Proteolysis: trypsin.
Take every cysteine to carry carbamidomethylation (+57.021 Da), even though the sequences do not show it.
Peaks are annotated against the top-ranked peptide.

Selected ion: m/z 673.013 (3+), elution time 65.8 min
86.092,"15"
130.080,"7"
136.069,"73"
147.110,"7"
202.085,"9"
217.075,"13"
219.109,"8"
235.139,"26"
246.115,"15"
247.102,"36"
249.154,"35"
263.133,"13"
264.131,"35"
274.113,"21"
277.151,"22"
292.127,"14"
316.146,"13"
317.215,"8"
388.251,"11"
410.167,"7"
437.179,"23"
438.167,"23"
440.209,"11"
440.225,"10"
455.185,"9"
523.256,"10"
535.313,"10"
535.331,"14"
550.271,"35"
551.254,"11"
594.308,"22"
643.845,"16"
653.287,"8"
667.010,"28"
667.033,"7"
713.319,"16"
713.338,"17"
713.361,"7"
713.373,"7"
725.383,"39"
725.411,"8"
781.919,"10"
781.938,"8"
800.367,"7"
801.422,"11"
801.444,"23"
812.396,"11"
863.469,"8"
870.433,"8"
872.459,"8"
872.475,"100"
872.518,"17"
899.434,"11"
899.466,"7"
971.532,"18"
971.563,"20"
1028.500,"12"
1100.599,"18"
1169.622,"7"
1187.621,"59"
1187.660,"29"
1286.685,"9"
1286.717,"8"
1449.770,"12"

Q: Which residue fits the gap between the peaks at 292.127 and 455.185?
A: The spacing comes out at 163.058. That corresponds to tyrosine (Y), residue mass 163.063.

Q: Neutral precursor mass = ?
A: Mass (neutral) 2016.017 Da, computed as (m/z − 1.00728) × 3.

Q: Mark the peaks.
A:
ion	m/z
y1 +K	147.110
y3 +GL	317.215
y4 +A	388.251
y5 +F	535.331
y7 +EH	801.422
y8 +A	872.459
y9 +V	971.532
y11 +SE	1187.621
y11^2+	594.308
y12 +V	1286.685
y12^2+	643.845
y13^2+ +Y	725.383
y14^2+ +I	781.919
b2 +QY	292.127
b3 +Y	455.185
b3-H2O	437.179
b3-NH3	438.167
b4-H2O	550.271
b4-NH3	551.254
b5-H2O	713.338
b6-H2O	812.396
b7-H2O	899.434
a2	264.131
p-H2O^3+	667.010

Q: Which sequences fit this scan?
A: QYYIYVSEVAEHFAGLK
Conf.: 99%

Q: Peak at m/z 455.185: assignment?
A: You are looking at b3 at m/z 455.185, which corresponds to the first 3 residues (QYY), charge 1+.

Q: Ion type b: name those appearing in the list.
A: b2 and b3.

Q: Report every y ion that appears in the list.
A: y1, y3, y4, y5, y7, y8, y9, y11, y12, y13 and y14.

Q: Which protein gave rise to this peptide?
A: Heme oxygenase HugZ (hugZ, O25087, Helicobacter pylori), residues 125 to 141.